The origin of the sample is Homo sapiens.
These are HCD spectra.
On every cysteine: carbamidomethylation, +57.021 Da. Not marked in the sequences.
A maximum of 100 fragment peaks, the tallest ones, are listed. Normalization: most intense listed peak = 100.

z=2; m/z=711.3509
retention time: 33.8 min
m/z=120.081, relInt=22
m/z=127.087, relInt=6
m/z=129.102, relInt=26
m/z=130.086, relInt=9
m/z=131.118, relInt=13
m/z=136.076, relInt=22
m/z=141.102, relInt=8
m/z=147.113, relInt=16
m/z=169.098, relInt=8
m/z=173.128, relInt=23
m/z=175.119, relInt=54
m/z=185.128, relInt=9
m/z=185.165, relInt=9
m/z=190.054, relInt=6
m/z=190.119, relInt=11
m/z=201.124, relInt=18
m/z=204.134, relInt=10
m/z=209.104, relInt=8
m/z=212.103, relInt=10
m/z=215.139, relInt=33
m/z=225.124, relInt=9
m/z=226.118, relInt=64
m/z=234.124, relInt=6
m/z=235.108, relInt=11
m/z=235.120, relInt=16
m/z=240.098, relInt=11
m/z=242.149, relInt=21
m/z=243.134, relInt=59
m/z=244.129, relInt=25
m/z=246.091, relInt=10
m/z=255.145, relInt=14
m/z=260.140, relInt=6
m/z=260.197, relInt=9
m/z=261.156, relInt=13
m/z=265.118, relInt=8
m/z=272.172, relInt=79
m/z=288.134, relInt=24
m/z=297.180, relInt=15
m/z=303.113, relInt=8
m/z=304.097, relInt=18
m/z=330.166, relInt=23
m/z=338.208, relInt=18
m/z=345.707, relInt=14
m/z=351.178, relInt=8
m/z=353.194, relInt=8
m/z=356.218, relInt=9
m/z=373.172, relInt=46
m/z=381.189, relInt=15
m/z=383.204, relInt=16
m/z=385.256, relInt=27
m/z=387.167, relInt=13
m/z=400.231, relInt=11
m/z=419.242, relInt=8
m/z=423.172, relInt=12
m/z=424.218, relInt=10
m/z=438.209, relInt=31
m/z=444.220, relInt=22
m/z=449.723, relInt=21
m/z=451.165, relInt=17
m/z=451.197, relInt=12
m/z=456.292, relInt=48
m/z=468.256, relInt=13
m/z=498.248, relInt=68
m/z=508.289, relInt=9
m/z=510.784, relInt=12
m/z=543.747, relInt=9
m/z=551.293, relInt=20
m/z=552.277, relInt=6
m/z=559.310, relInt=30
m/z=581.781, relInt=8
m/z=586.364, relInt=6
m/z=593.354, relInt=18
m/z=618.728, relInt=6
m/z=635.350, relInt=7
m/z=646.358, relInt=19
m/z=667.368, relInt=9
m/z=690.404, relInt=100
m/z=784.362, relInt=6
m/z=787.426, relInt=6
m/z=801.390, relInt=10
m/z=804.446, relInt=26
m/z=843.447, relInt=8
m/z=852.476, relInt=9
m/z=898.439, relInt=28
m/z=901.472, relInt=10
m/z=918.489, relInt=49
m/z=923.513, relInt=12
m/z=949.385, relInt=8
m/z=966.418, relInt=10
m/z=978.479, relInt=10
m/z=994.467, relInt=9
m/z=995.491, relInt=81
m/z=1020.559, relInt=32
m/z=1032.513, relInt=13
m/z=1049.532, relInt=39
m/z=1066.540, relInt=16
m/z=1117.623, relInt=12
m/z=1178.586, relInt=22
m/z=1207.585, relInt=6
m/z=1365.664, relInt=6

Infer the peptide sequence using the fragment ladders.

The precursor appears at m/z 711.3509 with charge 2+; its neutral mass is 1420.687 Da.

With water plus a proton (19.018) as the starting point, the y ladder from the C-terminus reads:
y1 175.119: +156.101 = R
y2 272.172: +97.053 = P
y3 385.256: +113.084 = L/I
y4 456.292: +71.036 = A
y5 593.354: +137.062 = H
y6 690.404: +97.050 = P
y7 804.446: +114.042 = N
y8 918.489: +114.043 = N
y9 1049.532: +131.043 = M
The last y ion falls 372.16 short of MH+, which corresponds to possibly W + W

We read the b series from the N-terminus, starting from a proton (1.007):
b2 244.129: +243.122 = a gap that may be D + K, or R + S (this step gives no order)
b3 373.172: +129.043 = E
b(n) 966.418: +593.246 = an open gap

What the steps support is [243.122 Da]EMNNPHALPR; they leave the rest open. Mass does not tell L from I, so L stands for either.

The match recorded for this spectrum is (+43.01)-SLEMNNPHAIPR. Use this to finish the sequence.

The gap of 243.122 is (+43.01)-SL, calculated 243.122.
Peptide mass: 1420.688 Da (calculated).

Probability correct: 99%
Peaks accounted for: [(175.119, "y1"), (226.118, "b2-H2O"), (244.129, "b2"), (255.145, "y2-NH3"), (272.172, "y2"), (345.707, "y6^2+"), (373.172, "b3"), (385.256, "y3"), (419.242, "PHAI internal"), (456.292, "y4"), (593.354, "y5"), (690.404, "y6"), (787.426, "y7-NH3"), (804.446, "y7"), (901.472, "y8-NH3"), (918.489, "y8"), (949.385, "b8-NH3"), (966.418, "b8"), (1032.513, "y9-NH3"), (1049.532, "y9")]